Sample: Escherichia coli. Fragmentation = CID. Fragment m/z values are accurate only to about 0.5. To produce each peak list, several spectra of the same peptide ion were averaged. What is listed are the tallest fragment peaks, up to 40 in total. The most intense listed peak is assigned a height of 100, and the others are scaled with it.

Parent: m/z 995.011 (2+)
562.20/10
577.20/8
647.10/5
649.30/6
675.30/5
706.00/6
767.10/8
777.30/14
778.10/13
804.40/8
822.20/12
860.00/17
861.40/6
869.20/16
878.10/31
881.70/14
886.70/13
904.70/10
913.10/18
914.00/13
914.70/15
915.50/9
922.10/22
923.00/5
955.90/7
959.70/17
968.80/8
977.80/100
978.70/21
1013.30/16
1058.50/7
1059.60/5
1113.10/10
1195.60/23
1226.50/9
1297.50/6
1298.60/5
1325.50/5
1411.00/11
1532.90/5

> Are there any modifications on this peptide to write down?
Negative.

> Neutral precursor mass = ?
Take the m/z, subtract 1.00728, multiply what remains by 2, and you get 1988.007 Da.

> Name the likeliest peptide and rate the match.
1. QVTQHAEHVVNALNTEAK, 0.99

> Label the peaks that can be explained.
562.20 (y5), 675.30 (y6), 959.70 (y9), 1058.50 (y10), 1195.60 (y11), 1532.90 (y14), 767.10 (y14(2+)), 881.70 (y16(2+)), 886.70 (b16(2+)), 577.20 (b5-NH3), 647.10 (b6-H2O), 777.30 (b7-NH3), 1013.30 (b9-NH3), 1226.50 (b11-NH3), 1297.50 (b12-NH3), 822.20 (b15(2+) or y15-H2O(2+)), 922.10 (b17(2+) or y17-H2O(2+)), 1059.60 (y10 iso1), 1298.60 (b12-NH3 iso1)

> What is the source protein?
L-arabinose isomerase (araA, P08202), residues 26 to 43.

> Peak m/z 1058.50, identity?
Ion y10 is the peak at m/z 1058.50: the last 10 residues (VVNALNTEAK), charge 1+.

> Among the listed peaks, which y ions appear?
y5, y6, y9, y10, y11, y14 and y16.